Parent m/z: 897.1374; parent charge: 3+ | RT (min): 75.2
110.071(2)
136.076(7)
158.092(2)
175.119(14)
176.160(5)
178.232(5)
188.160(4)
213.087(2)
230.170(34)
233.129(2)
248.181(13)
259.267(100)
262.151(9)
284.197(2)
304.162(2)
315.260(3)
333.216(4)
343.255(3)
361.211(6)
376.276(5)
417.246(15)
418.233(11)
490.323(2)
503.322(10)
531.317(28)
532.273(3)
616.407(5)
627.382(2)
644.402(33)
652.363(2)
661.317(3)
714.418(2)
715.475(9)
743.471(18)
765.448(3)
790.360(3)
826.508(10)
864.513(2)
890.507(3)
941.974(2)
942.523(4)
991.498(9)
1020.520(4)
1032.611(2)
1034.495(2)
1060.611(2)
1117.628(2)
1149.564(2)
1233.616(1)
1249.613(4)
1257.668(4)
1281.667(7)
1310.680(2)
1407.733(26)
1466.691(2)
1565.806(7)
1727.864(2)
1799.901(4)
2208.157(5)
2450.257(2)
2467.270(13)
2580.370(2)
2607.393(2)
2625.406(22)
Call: (+229.16)-MGLLVM(+15.99)AYGTPYK(+229.16)EEDIER 0.99
Mods: a TMT 6/10/11-plex tag on the N-terminus, oxidation on M6 and a TMT 6/10/11-plex tag on K13 | Chemical formula: C114[13C]8H195N25[15N]2O36S2 | Organism: Bacillus subtilis | Measured neutral mass: 2688.390 Da | Order not fixed by the main ion series: A7-Y8, G9-T10, Y12-K13
What each peak is: 230.170 whole tag, 644.402 b4, 531.317 b3, 1407.733 y9, 743.471 b5, 417.246 y3, 175.119 y1, 418.233 b2, 503.322 a3, 826.508 b6-CH4SO, 715.475 a5, 991.498 int PYK(+229.16)EED, 136.076 imm. Y, 1565.806 y11, 361.211 b1, 616.407 a4, 333.216 a1, 1799.901 y13, 661.317 y5, 790.360 y6, 532.273 y4, 890.507 b6, 158.092 y1-NH3, 1117.628 b9-CH4SO, 284.197 int GLL, 1310.680 y8, 1060.611 b8-CH4SO, 304.162 y2

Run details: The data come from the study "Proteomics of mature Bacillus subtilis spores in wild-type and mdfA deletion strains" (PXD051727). Species: Bacillus subtilis PY79. Recorded for this sample: strain: PY79; material: mature spores; extract: high pH reversed-phase peptide fraction; fraction: 5. enzyme=trypsin. Analysis was carried out on Orbitrap Fusion.